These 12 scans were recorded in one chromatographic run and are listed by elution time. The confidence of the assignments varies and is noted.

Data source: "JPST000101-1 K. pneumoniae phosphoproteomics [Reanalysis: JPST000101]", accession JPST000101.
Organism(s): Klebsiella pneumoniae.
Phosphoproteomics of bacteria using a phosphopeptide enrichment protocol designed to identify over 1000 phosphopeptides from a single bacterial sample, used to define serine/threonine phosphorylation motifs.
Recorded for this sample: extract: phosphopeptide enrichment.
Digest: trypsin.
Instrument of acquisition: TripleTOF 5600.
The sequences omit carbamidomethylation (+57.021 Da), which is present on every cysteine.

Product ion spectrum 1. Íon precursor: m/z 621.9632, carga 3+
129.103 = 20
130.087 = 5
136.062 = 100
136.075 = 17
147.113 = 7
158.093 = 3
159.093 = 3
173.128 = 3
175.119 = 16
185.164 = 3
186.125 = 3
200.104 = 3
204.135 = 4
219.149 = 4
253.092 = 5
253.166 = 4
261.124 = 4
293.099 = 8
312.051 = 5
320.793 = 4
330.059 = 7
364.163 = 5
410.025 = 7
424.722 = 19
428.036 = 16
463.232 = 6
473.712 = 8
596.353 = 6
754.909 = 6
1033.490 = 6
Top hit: IRS(+79.97)TVGHDLNLDVCGK (low, 55%) or IRST(+79.97)VGHDLNLDVCGK (very low, 35%)
The doubt is over which residue is modified.
Precursor neutral mass: 1862.868 Da
Fragment ions under the best match: 129.103 y1-H2O, 130.087 y1-NH3, 147.113 y1, 186.125 y2-H2O, 204.135 y2, 253.166 b2-NH3, 364.163 y3, 424.722 b8-H3PO4^2, 463.232 y4, 473.712 b8^2, 596.353 b6-H3PO4, 1033.490 y9

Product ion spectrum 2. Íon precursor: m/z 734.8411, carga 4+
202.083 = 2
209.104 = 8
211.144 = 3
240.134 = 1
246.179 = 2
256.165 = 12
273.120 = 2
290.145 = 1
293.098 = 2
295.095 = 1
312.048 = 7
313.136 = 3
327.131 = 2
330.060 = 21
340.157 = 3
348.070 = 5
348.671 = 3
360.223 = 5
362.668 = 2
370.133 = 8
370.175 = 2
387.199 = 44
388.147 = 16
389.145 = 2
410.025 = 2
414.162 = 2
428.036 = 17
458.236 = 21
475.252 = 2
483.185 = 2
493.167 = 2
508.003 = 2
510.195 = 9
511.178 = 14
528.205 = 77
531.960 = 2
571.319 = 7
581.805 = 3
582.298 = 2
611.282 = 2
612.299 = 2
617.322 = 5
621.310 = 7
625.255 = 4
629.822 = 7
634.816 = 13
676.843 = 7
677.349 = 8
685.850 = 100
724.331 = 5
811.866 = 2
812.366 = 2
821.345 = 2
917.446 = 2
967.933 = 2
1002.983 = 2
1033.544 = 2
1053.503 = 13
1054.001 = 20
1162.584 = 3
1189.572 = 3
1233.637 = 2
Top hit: no peptide assigned
Precursor neutral mass: 2935.335 Da

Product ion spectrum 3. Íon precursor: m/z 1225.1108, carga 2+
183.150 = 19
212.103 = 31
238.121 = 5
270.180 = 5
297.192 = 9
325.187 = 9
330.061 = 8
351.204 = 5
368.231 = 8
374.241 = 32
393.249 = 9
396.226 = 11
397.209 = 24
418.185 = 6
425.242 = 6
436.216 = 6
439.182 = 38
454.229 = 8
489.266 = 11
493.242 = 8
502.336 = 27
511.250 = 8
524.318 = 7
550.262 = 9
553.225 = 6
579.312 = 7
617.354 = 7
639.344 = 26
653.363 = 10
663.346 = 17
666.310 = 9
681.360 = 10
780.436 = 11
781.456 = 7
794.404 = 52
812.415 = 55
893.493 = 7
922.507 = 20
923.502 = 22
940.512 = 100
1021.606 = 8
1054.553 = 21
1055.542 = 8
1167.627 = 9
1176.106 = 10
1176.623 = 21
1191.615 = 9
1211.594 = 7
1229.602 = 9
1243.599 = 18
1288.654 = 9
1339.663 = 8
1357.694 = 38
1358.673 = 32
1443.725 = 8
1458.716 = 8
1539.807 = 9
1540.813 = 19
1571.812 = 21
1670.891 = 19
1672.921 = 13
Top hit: unassigned
Precursor neutral mass: 2448.207 Da

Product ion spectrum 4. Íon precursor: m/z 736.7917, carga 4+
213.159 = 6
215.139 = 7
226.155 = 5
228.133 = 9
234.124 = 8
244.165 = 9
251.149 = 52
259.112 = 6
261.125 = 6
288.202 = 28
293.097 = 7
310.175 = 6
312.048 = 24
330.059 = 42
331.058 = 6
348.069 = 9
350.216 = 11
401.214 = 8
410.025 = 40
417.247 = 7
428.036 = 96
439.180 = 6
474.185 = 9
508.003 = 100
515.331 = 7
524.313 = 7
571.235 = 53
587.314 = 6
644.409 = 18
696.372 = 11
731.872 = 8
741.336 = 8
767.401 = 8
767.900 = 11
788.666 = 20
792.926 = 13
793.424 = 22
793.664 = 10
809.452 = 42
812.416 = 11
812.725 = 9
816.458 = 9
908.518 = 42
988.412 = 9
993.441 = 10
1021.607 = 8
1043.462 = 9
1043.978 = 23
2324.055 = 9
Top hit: unknown
Precursor neutral mass: 2943.138 Da

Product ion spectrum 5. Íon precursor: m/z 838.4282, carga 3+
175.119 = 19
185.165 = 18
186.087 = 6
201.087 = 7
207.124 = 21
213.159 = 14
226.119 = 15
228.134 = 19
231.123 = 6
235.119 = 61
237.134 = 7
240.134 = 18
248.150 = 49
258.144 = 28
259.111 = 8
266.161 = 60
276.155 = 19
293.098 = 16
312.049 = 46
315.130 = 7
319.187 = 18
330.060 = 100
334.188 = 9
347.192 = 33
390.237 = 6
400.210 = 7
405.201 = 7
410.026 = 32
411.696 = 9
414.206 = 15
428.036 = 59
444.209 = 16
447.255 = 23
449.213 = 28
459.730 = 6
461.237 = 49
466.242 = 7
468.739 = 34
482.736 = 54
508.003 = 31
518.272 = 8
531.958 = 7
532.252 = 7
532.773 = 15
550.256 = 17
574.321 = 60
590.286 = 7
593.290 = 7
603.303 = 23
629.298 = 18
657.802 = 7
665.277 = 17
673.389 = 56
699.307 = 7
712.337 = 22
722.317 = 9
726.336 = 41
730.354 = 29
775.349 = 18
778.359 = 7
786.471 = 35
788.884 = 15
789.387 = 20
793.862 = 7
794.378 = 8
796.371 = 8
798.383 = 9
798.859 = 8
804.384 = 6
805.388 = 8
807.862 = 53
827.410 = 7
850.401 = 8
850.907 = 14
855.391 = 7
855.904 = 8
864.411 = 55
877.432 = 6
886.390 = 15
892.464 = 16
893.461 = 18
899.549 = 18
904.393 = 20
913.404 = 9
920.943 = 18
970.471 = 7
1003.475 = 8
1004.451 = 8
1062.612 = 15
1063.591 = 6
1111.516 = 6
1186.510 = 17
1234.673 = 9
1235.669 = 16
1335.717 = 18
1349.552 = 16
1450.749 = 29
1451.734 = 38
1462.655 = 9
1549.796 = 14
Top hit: HKAEYTPHVDTGDYIIVLNAEK (very high, 99%)
Molecular formula: C113H173N29O36
Precursor mass error: +1.2 ppm
Matched intensity: 56%
Precursor neutral mass: 2512.263 Da
Fragment ions: 185.165 internal IV-CO, 186.087 internal NA, 201.087 internal AE, 207.124 internal PH-CO, 213.159 internal IV, 228.134 internal LN, 231.123 y4^2, 235.119 internal PH, 237.134 internal HV, 248.150 b2-H2O, 258.144 y2-H2O, 266.161 b2, 276.155 y2, 315.130 internal NAE, 319.187 b3-H2O, 334.188 internal PHV, 347.192 y3, 390.237 internal YII, 405.201 b7-H2O^2, 414.206 b7^2, 444.209 y4-NH3, 449.213 b4-NH3, 461.237 y4, 466.242 b4, 482.736 b8^2, 574.321 y5, 629.298 b5, 673.389 y6, 712.337 b6-H2O, 726.336 b13^2, 730.354 b6, 786.471 y7, 798.859 b14-H2O^2, 807.862 b14^2, 827.410 b7, 855.391 b15-H2O^2, 855.904 b15-NH3^2, 864.411 b15^2, 892.464 y16^2, 899.549 y8, 920.943 b16^2, 970.471 b17^2, 1062.612 y9, 1234.673 y11, 1335.717 y12, 1450.749 y13, 1549.796 y14

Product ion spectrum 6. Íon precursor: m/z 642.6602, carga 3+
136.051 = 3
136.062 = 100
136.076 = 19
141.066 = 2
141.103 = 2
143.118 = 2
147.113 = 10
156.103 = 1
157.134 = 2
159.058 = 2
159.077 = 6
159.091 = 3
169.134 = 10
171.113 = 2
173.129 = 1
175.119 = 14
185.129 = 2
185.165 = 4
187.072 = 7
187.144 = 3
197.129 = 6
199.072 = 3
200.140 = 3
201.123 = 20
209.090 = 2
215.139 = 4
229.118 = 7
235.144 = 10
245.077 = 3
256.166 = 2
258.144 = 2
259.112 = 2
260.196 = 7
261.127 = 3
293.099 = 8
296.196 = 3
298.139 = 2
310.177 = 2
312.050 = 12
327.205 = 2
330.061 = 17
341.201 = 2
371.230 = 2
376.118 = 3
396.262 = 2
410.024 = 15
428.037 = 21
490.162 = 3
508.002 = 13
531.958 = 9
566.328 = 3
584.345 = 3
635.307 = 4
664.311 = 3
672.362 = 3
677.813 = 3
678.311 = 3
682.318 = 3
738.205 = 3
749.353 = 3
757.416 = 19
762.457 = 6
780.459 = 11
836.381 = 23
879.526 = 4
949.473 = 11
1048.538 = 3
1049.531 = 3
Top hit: AKSTLT(+79.97)PVVISNMDEIK (moderate, 65%) or AKS(+79.97)TLTPVVISNMDEIK (very low, 15%) or AKST(+79.97)LTPVVISNMDEIK (very low, 15%)
The doubt is over which residue is modified.
Precursor neutral mass: 1924.959 Da
Fragment ions under the best match: 147.113 y1, 200.140 b2, 260.196 y2, 341.201 b7-H3PO4^2, 371.230 y3-H2O, 584.345 b6-H3PO4, 635.307 y5, 664.311 b6-H2O, 682.318 b6, 749.353 y6, 780.459 b8-H3PO4, 836.381 y7, 879.526 b9-H3PO4, 949.473 y8, 1048.538 y9

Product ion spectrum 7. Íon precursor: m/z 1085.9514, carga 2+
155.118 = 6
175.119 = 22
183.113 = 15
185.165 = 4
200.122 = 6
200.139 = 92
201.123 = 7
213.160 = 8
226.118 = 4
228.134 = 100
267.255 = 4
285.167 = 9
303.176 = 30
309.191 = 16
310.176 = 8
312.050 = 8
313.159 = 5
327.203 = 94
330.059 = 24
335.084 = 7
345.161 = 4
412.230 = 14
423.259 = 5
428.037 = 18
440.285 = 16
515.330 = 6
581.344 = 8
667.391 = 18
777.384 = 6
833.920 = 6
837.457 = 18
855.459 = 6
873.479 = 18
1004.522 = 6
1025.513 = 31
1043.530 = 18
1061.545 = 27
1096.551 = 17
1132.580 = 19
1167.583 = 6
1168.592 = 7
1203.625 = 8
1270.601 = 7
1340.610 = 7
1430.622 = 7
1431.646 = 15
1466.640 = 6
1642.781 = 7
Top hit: NIVLCCAAGMS(+79.97)TS(+79.97)MLVQR (low, 40%) or NIVLCCAAGMS(+79.97)T(+79.97)SMLVQR (very low, 25%) or NIVLCCAAGMST(+79.97)S(+79.97)MLVQR (very low, 20%)
The doubt is over which residue is modified.
Precursor neutral mass: 2169.888 Da
Fragment ions under the best match: 175.119 y1, 185.165 internal IV-CO, 200.139 a2, 213.160 internal IV, 228.134 b2, 285.167 y2-H2O, 303.176 y2, 309.191 b3-H2O, 310.176 b3-NH3, 327.203 b3, 423.259 b4-NH3, 440.285 b4, 515.330 y4

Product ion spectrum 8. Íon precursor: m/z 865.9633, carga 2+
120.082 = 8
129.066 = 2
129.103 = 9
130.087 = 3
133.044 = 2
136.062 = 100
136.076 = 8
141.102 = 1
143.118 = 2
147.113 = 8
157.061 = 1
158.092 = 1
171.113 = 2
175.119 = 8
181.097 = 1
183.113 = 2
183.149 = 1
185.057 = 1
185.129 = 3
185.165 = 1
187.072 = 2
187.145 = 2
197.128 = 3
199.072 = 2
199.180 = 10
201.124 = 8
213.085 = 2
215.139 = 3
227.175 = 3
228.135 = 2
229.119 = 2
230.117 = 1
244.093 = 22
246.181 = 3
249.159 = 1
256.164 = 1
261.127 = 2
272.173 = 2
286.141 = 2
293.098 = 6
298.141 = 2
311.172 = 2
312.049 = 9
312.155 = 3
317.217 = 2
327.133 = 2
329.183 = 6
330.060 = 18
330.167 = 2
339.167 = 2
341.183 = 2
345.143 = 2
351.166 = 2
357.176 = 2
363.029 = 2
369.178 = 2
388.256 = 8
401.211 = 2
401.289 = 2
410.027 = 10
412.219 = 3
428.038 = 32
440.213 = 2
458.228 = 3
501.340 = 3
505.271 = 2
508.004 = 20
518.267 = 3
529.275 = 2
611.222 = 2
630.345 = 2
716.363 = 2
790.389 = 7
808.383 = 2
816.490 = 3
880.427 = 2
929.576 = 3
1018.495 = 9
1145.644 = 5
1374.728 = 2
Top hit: AGDLTQSEIESVIAAVK (very high, 99%)
Molecular formula: C74H127N19O28
Precursor mass error: +1.3 ppm
Matched intensity: 20%
Precursor neutral mass: 1729.912 Da
Fragment ions: 129.066 b2, 129.103 y1-H2O, 130.087 y1-NH3, 147.113 y1, 244.093 b3, 246.181 y2, 317.217 y3, 329.183 a4, 339.167 b4-H2O, 357.176 b4, 388.256 y4, 440.213 b5-H2O, 458.228 b5, 501.340 y5, 816.490 y8, 929.576 y9, 1145.644 y11

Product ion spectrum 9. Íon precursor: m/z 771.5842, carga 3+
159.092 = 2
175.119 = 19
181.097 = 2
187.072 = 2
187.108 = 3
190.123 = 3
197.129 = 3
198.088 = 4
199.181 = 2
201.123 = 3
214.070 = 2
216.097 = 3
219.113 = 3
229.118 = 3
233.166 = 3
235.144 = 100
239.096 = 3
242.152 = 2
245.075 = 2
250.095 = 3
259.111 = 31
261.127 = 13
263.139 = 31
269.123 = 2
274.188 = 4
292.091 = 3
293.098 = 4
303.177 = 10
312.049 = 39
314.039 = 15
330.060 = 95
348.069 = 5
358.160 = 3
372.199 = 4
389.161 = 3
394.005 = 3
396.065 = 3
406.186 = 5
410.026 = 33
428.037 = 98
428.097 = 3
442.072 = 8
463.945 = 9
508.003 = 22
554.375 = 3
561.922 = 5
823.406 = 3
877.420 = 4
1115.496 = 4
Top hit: none found
Precursor neutral mass: 2311.731 Da

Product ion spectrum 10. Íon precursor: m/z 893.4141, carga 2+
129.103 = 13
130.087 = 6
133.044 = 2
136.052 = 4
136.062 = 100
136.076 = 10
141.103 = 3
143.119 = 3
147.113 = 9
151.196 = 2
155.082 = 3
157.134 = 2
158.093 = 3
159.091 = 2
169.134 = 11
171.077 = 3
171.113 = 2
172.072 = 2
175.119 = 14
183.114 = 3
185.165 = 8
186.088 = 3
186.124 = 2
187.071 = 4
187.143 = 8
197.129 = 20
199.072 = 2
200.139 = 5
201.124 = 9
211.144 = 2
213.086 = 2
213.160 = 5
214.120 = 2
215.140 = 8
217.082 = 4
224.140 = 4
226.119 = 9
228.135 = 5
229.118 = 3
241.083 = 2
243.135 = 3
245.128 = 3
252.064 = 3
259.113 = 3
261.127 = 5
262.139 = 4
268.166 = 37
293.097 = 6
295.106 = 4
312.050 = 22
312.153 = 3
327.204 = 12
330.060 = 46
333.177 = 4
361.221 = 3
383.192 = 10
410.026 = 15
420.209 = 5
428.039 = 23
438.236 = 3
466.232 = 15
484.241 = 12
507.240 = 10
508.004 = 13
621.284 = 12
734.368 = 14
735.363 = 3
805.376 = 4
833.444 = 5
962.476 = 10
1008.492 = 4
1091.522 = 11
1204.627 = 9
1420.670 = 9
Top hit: T(+79.97)LADTLEEVLNSSADK (very high, 98%)
Molecular formula: C71H121N18O33P
Precursor mass error: +3.1 ppm
Matched intensity: 32%
Precursor neutral mass: 1784.814 Da
Fragment ions: 129.103 y1-H2O, 130.087 y1-NH3, 147.113 y1, 197.129 b2-H3PO4, 262.139 y2, 268.166 b3-H3PO4, 295.106 b2, 327.204 internal VLN, 333.177 y3, 383.192 b4-H3PO4, 420.209 y4, 484.241 b5-H3PO4, 507.240 y5, 621.284 y6, 734.368 y7, 833.444 y8, 962.476 y9, 1091.522 y10, 1420.670 y13

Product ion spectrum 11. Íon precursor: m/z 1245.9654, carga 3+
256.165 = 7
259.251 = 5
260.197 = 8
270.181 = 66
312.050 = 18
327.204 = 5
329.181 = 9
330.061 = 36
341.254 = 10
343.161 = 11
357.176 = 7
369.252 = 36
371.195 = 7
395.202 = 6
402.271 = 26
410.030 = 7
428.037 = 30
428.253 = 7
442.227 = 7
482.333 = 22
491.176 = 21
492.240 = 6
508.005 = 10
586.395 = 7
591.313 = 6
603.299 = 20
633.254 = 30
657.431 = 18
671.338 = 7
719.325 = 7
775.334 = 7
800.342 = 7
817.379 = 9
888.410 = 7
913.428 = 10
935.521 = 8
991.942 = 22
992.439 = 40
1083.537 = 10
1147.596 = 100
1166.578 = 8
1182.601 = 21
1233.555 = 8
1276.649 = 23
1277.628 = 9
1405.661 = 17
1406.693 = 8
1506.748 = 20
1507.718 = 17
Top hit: no confident match
Precursor neutral mass: 3734.874 Da

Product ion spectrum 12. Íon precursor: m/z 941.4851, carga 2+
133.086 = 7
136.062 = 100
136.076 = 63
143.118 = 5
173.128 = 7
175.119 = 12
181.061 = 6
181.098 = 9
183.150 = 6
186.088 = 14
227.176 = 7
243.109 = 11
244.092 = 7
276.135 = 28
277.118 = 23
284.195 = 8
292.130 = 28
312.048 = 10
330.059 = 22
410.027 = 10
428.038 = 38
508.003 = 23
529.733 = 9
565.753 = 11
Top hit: not identified
Precursor neutral mass: 1880.956 Da